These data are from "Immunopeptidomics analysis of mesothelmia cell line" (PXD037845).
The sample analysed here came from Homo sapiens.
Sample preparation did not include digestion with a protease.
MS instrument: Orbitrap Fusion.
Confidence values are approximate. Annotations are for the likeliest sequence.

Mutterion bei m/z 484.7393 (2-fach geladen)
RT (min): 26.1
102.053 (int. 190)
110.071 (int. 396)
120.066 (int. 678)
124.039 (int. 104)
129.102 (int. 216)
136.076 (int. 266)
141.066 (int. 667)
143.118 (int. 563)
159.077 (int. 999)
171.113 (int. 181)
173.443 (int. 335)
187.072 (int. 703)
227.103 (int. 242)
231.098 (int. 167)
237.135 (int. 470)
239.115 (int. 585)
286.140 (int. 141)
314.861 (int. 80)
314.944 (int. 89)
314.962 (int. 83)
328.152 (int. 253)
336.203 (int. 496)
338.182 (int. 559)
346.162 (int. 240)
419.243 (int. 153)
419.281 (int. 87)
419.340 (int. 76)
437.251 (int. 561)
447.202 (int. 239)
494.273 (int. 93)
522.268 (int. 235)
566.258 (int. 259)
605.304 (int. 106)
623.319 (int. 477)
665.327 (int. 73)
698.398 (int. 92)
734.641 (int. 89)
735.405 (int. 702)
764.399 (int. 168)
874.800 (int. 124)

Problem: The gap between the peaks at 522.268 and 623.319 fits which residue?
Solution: The match is threonine (T): gap 101.051, residue mass 101.048.

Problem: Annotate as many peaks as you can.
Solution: 120.066 -> y1, 346.162 -> y3, 187.072 -> b2, 286.140 -> b3, 522.268 -> b5, 623.319 -> b6, 231.098 -> y2-H2O, 328.152 -> y3-H2O, 566.258 -> y5-H2O, 665.327 -> y6-H2O, 764.399 -> y7-H2O, 605.304 -> b6-H2O, 159.077 -> a2, 494.273 -> a5, 227.103 -> internal PE, 237.135 -> internal VH, 239.115 -> internal HT, 336.203 -> internal VVH, 338.182 -> internal VHT, 437.251 -> internal VVHT, 110.071 -> H immonium

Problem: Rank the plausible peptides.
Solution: GEVVHTPET
Confidence: near certain, 99%
Runners-up: -

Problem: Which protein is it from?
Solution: Monocarboxylate transporter 4 (SLC16A3, O15427), residues 455 to 463.

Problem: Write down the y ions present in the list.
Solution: y1 and y3.

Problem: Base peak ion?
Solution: It is a2 at m/z 159.077: the first 2 residues (GE), charge 1+, minus CO.